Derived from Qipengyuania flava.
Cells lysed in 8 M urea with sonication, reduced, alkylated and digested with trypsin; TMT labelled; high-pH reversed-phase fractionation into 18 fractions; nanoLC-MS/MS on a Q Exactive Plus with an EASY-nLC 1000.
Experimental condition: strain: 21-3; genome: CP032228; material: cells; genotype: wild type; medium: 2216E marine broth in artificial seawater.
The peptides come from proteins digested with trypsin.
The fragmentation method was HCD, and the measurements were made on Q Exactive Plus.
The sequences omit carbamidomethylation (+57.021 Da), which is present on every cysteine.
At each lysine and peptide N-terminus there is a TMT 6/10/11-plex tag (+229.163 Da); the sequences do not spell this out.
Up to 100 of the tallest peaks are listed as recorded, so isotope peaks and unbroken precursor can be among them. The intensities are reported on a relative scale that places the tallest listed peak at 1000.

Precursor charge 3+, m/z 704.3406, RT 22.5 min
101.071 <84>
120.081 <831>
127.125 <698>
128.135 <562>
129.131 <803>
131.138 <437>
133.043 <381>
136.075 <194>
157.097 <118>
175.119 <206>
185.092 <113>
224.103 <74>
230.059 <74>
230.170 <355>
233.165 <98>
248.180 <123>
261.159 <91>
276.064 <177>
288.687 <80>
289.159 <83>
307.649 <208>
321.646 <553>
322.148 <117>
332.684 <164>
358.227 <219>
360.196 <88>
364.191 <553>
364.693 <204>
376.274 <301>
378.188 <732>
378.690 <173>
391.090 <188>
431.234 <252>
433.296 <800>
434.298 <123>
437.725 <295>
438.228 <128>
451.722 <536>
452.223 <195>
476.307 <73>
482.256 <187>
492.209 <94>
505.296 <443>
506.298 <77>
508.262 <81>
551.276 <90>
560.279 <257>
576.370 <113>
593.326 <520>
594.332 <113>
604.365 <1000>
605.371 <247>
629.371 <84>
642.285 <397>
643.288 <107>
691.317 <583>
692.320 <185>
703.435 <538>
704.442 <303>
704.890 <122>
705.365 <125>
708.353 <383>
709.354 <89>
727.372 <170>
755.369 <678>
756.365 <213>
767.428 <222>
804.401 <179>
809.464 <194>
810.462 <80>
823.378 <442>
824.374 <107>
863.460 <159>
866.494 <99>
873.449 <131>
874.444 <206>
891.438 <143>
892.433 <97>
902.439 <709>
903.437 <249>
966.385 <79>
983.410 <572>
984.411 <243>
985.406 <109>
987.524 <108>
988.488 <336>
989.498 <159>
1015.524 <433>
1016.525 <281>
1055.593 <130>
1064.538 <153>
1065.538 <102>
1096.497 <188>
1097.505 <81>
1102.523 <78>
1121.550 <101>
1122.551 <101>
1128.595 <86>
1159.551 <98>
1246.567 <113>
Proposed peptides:
  HDCIFLICDDCGK (confidence 0.99)
Molecular formula: C84[13C]8H145N21[15N]2O27S3 | Calculated mass: 2110.0051 Da | Explained intensity: 58% | Bonds covered: 11 of 12 | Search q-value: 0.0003 | Order taken from the database: H1-D2
Peak labels: 120.081 imm(F), 127.125 reporter, 128.135 reporter, 129.131 reporter, 131.138 reporter, 133.043 imm(C(cam)), 230.170 intact tag, 233.165 int IF-CO, 261.159 int IF, 276.064 int DC, 321.646 b3 2+, 322.148 b3 2+ 13C, 376.274 y1, 378.188 b4 2+, 378.690 b4 2+ 13C, 391.090 int CDD, 433.296 y2, 434.298 y2 13C, 451.722 b5 2+, 452.223 b5 2+ 13C, 482.256 b2, 492.209 y6 2+, 508.262 b6 2+, 593.326 y3, 594.332 y3 13C, 642.285 b3, 643.288 b3 13C, 708.353 y4, 709.354 y4 13C, 727.372 a4, 755.369 b4, 823.378 y5, 874.444 a5, 902.439 b5, 903.437 b5 13C, 966.385 y6-NH3, 983.410 y6, 984.411 y6 13C, 985.406 y6 13C2, 987.524 a6, 1015.524 b6, 1016.525 b6 13C, 1096.497 y7, 1097.505 y7 13C, 1128.595 b7